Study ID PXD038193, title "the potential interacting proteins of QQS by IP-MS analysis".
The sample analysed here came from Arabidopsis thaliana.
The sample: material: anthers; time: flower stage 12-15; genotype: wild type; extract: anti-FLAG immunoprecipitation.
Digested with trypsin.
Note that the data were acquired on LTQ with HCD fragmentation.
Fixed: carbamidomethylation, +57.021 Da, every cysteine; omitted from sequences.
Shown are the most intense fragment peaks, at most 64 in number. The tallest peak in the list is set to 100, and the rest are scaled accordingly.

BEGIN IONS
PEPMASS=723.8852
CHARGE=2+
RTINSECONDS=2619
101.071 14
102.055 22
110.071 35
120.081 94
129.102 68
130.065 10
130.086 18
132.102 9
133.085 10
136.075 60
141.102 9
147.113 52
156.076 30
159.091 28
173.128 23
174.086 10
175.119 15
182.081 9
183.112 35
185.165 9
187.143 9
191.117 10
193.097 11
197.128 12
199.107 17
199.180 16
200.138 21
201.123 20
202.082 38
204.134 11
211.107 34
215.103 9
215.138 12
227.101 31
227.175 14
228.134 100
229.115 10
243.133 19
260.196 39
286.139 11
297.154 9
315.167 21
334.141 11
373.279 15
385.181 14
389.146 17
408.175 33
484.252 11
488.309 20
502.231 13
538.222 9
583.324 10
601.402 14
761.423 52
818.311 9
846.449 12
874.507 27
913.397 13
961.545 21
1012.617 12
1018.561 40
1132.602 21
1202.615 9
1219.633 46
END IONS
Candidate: INSNGSICLDILK 99%
Mods: only the fixed ones
Chemical formula: C61H107N17O21S
Theoretical neutral mass: 1445.7548 Da
Error: +0.7 ppm
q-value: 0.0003
Precursor neutral mass: 1445.756 Da
Marked peaks: 228.134 = b2 | 129.102 = y1-H2O | 147.113 = y1 | 761.423 = y6 | 1219.633 = y11 | 1018.561 = y9 | 260.196 = y2 | 211.107 = b2-NH3 | 874.507 = y7 | 1132.602 = y10 | 200.138 = a2 | 961.545 = y8 | 315.167 = b3 | 488.309 = y4 | 130.086 = y1-NH3 | 389.146 = internal-CLD | 373.279 = y3 | 601.402 = y5 | 502.231 = internal-ICLD | 297.154 = b3-H2O | 1202.615 = y11-NH3